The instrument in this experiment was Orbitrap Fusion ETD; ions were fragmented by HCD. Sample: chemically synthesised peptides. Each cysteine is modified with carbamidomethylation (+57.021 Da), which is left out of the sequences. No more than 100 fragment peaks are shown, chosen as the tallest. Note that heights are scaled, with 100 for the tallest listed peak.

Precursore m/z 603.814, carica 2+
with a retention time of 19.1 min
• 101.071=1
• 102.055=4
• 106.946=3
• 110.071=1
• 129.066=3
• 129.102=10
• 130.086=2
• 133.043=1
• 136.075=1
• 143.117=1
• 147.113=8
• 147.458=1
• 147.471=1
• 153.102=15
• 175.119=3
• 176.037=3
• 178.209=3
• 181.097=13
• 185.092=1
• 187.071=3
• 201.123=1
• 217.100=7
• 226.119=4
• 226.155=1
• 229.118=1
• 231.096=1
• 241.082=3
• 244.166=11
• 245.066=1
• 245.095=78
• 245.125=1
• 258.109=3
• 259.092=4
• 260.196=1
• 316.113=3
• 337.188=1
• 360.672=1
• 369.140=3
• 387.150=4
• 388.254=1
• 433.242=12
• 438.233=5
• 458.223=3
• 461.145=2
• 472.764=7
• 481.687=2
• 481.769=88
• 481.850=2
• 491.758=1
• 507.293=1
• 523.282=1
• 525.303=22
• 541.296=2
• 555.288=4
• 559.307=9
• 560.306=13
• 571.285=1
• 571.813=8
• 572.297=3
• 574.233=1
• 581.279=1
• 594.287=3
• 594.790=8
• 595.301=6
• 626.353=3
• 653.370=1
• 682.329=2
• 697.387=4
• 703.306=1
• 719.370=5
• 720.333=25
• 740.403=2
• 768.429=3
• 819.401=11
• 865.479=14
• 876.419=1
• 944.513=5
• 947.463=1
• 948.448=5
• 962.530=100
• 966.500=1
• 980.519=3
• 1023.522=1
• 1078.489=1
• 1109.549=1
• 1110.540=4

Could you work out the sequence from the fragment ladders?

Precursor m/z 603.814, charge 2+, neutral mass 1205.613 Da.

y series, read from the C-terminus, beginning at water plus a proton (19.018):
y1 147.113: +128.095 = K
y2 244.166: +97.053 = P
y? 525.303: +281.137 = a gap, left open
y? 626.353: +101.050 = T
y? 697.387: +71.034 = A
y? 768.429: +71.042 = A
y? 865.479: +97.050 = P
y? 962.530: +97.051 = P
Going from the last y ion to the whole peptide (MH+): 244.09 = a gap, perhaps M(+15.99) + P

For the b series, read from the N-terminus and start from a proton (1.007):
b2 245.095: +244.088 = a gap, perhaps D + E, or M(+15.99) + P
b? 581.279: +336.184 = a gap, left open
b? 682.329: +101.050 = T
b? 876.419: +194.090 = a gap, perhaps G + H, or P + P
Last b ion to whole peptide (MH+, less water): 312.19 = tentatively R + R

From b 876.419, y 244.166 and the neutral mass: 87.04 = S

So far the sequence reads [244.088]PPAAT[194.090]SPK, with masses in place of the unread parts.

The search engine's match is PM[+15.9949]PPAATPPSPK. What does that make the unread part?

PM[+15.9949] weighs 244.088, for the gap of 244.088.
PP weighs 194.106, for the gap of 194.090.
Total: 1205.611 Da calculated, 1205.613 Da from the precursor.

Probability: 0.99
Annotation: 129.102 is y1-H2O, 130.086 is y1-NH3, 147.113 is y1, 181.097 is b2-CH4SO, 185.092 is int. PS, 217.100 is a2, 226.155 is y2-H2O, 244.166 is y2, 245.095 is b2, 337.188 is int. PPAA, 433.242 is y9++, 438.233 is int. PPAAT, 472.764 is y10-H2O++, 481.769 is y10++, 507.293 is y5-H2O, 523.282 is y11-CH4SO++, 525.303 is y5, 555.288 is y11++, 571.813 is precursor-CH4SO++, 581.279 is b6, 595.301 is precursor-NH3++, 626.353 is y6, 682.329 is b7, 697.387 is y7, 768.429 is y8, 865.479 is y9, 876.419 is b9, 944.513 is y10-H2O, 962.530 is y10